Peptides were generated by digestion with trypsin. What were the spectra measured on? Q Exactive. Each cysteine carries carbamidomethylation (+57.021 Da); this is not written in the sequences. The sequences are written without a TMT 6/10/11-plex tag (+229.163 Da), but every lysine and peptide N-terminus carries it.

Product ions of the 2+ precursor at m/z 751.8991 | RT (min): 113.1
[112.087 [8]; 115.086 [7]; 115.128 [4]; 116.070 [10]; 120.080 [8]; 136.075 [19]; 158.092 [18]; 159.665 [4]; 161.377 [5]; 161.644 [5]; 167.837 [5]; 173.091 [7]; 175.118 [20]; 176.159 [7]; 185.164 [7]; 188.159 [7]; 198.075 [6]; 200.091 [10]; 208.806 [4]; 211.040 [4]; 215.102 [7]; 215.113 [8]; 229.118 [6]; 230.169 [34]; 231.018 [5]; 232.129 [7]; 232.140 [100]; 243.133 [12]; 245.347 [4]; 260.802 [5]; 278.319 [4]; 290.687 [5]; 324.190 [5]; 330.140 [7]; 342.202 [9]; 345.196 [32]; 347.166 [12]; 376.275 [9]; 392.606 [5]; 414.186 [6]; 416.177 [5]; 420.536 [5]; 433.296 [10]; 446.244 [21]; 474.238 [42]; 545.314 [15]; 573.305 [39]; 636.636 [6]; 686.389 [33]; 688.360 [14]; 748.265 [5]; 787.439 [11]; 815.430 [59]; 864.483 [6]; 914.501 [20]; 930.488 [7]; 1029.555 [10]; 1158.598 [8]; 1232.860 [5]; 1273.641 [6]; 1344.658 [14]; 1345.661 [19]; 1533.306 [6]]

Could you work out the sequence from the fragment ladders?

A precursor at m/z 751.8991 with charge 2+ means a neutral mass of 1501.784 Da.

y fragments, read from the C-terminus, starting with one water and one proton (19.018):
y1 175.118: +156.100 = R
y2 232.140: +57.022 = G
y3 347.166: +115.026 = D
y(n) 688.360: +341.194 = an unread stretch
y(n) 930.488: +242.128 = a mass that would fit E + L/I
y(n) 1029.555: +99.067 = V
y(n) 1158.598: +129.043 = E
Whole peptide (MH+) minus the last y ion: 344.19 = D with the terminal +229.16

b series | from N-terminus | start H+ (1.007):
b1 345.196: +344.189 = D with the terminal +229.16
b2 474.238: +129.042 = E
b3 573.305: +99.067 = V
b4 686.389: +113.084 = L/I
b5 815.430: +129.041 = E
b6 914.501: +99.071 = V

Joining the ladders at b 914.501 and y 347.166: 242.13 = a mass that would fit E + L/I

So far the sequence reads DEVLEV<242.13>DGR, with masses in place of the unread parts. L is written for L/I.

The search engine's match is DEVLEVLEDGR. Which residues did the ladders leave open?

242.13 = LE (calculated 242.127)
The whole peptide comes to 1501.783 Da, against 1501.784 measured.

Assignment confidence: 99%
Fragment ions: y(1) = 175.118; y(2) = 232.140; y(3) = 347.166; y(6) = 688.360; y(8) = 930.488; y(9) = 1029.555; y(10) = 1158.598; b(1) = 345.196; b(2) = 474.238; b(3) = 573.305; b(4) = 686.389; b(5) = 815.430; b(6) = 914.501; y(1)-NH3 = 158.092; y(2)-NH3 = 215.113; y(3)-NH3 = 330.140; a(2) = 446.244; a(3) = 545.314; a(5) = 787.439; int. EV = 229.118; int. LE = 243.133; int. EVL-H2O = 324.190; int. EVL = 342.202; imm. R-NH3 = 112.087; cleaved tag = 230.169